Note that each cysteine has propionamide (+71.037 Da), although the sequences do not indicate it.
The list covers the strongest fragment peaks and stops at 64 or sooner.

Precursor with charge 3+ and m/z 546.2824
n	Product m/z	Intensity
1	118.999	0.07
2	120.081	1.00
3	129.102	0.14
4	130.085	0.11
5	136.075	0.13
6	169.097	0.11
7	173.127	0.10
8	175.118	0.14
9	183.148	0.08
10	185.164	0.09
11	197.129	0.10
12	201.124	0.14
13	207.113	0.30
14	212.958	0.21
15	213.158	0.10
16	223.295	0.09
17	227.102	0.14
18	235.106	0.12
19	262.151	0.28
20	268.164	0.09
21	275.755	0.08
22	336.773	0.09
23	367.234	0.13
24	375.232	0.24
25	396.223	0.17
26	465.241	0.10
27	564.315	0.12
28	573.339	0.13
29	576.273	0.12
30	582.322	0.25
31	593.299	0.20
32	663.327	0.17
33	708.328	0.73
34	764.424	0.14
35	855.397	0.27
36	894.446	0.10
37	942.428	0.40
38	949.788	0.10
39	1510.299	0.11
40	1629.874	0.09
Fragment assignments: 175.118 y1 +R, 262.151 y2 +S, 375.232 y3 +I, 593.299 y4 +W[Dioxidation], 708.328 y5 +D, 855.397 y6 +F, 942.428 y7 +S, 197.129 b2 +VP, 268.164 b3 +A, 367.234 b4 +V, 582.322 b6 +QS, 576.273 y4-NH3, 564.315 b6-H2O, 764.424 b8-H2O, 169.097 int. PA, 173.127 int. SL-CO, 201.124 int. SL, 207.113 int. SF-CO, 235.106 int. SF, 396.223 int. PAVQ, 120.081 imm F
Proposed peptide: VPAVQSLSFDW[Dioxidation]ISR, probability 90%
Chemical formula: C74H113N19O23 | Theoretical neutral mass: 1635.8257 Da | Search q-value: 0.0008 | Source protein: Low-density lipoprotein receptor-related protein 2 (LRP2, F1N6H1) | Taxon: Bos taurus | Order not shown by the fragments: V1-P2, Q5-S6

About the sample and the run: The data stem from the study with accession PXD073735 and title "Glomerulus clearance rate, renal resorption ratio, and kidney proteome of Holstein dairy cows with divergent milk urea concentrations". The sample was obtained from Bos taurus. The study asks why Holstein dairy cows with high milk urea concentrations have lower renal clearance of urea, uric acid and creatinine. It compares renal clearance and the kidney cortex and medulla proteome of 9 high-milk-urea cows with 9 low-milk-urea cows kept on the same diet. Sample details: strain: German Holstein; material: kidney cortex and medulla; medium: total mixed ration, 15% crude protein. Digestion was done with trypsin. The data come from Q Exactive HF.